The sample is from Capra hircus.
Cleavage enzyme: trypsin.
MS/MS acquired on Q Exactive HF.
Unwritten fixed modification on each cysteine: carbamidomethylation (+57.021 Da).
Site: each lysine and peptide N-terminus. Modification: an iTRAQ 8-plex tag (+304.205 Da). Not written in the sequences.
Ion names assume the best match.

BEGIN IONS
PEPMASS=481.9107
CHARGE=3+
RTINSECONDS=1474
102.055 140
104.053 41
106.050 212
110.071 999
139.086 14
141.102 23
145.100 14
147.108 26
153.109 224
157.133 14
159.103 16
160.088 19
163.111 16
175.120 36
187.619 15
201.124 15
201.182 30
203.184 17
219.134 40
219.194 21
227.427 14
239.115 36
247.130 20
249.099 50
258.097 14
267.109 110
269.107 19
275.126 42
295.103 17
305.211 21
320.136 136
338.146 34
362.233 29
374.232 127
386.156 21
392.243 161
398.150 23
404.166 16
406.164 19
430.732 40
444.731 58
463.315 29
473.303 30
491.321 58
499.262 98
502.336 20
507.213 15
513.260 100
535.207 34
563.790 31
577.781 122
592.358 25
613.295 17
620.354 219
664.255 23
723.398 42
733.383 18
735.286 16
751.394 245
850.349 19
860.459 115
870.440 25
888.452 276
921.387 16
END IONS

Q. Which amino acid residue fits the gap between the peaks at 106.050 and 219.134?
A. The interval measures 113.084 and matches leucine or isoleucine (L/I), residue mass 113.084.

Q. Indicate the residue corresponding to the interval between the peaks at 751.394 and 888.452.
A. A difference of 137.058 is observed; it matches histidine (H), residue mass 137.059.

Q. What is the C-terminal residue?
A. Serine, S.

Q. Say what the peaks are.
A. 110.071 = Imm-H | 888.452 = b5 | 751.394 = b4 | 620.354 = b3 | 106.050 = y1 | 392.243 = b1 | 102.055 = Imm-E | 320.136 = int. HEA-H2O | 577.781 = b7^2 | 860.459 = a5 | 267.109 = int. HE | 513.260 = b6^2 | 444.731 = b5^2 | 249.099 = int. HE-H2O | 723.398 = a4 | 275.126 = int. HH | 104.053 = Imm-M | 219.134 = y2 | 239.115 = int. HE-CO | 535.207 = int. EMHH | 338.146 = int. HEA | 473.303 = b2-H2O | 463.315 = a2 | 592.358 = a3 | 870.440 = b5-H2O | 398.150 = int. EMH | 305.211 = intact tag | 386.156 = int. HHE-H2O | 247.130 = int. HH-CO | 269.107 = int. MH | 406.164 = int. MHH | 733.383 = b4-H2O | 613.295 = b8^2 | 404.166 = int. HHE | 201.124 = y2-H2O

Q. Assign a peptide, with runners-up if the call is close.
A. SVEMHHEALS (confidence 99%)

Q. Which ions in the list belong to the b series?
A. b1, b3, b4, b5, b6, b7 and b8.

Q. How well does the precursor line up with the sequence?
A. Expected m/z 481.9116; deviation -1.9 ppm.